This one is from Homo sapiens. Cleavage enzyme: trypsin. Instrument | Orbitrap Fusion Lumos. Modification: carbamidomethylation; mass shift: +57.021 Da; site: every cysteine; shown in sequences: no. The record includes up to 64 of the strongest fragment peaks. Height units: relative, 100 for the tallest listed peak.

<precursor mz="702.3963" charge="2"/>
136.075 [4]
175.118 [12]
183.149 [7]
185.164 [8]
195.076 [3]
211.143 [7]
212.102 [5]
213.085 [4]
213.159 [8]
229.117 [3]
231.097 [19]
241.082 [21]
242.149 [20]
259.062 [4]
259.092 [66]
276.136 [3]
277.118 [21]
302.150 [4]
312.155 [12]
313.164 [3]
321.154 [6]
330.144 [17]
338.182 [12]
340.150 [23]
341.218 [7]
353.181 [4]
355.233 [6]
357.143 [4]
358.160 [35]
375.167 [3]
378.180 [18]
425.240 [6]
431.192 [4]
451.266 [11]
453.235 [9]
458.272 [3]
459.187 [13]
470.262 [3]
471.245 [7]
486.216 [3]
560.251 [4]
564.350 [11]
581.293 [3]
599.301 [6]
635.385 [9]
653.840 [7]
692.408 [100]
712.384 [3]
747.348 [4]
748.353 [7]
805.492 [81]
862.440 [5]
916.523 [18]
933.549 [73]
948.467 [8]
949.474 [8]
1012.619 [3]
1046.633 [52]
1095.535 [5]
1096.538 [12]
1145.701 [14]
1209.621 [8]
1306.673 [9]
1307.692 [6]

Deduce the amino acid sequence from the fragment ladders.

Given a precursor m/z of 702.3963 and a charge of 2+, the neutral mass equals 1402.778 Da.

y series | from C-terminus | start H2O + H+ (19.018):
y1 175.118: +156.100 = R
y2 338.182: +163.064 = Y
y3 451.266: +113.084 = L/I
y4 564.350: +113.084 = L/I
y5 635.385: +71.035 = A
y6 692.408: +57.023 = G
y7 805.492: +113.084 = L/I
y8 933.549: +128.057 = Q
y9 1046.633: +113.084 = L/I
y10 1145.701: +99.068 = V
Last y ion to MH+: 258.08 = a mass that would fit E + E

b-ion series, N-terminus onward, starting at 1.007 (a proton):
b2 259.092: +258.085 = a mass that would fit E + E
b3 358.160: +99.068 = V
b4 471.245: +113.085 = L/I
b5 599.301: +128.056 = Q
b6 712.384: +113.083 = L/I

Reading, N- to C-terminus: <gap 258.085>VLQLGALLYR (unresolved stretches are given as masses). I and L are not distinguished.

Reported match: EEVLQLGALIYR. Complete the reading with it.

258.085 Da is EE, whose residues add up to 258.085.
Whole peptide: calculated 1402.782 Da, measured 1402.778.

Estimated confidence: 99%
Peak identities:
y1: 175.118
y2: 338.182
y3: 451.266
y4: 564.350
y5: 635.385
y6: 692.408
y7: 805.492
y8: 933.549
y9: 1046.633
y10: 1145.701
b2: 259.092
b3: 358.160
b4: 471.245
b5: 599.301
b6: 712.384
y2-NH3: 321.154
y8-NH3: 916.523
b2-H2O: 241.082
b3-H2O: 340.150
b4-H2O: 453.235
b5-H2O: 581.293
a2: 231.097
int. VL-CO: 185.164
int. VL: 213.159
int. EV: 229.117
int. LQ: 242.149
int. VLQ: 341.218
int. LQL: 355.233
int. EVLQ: 470.262
imm(Y): 136.075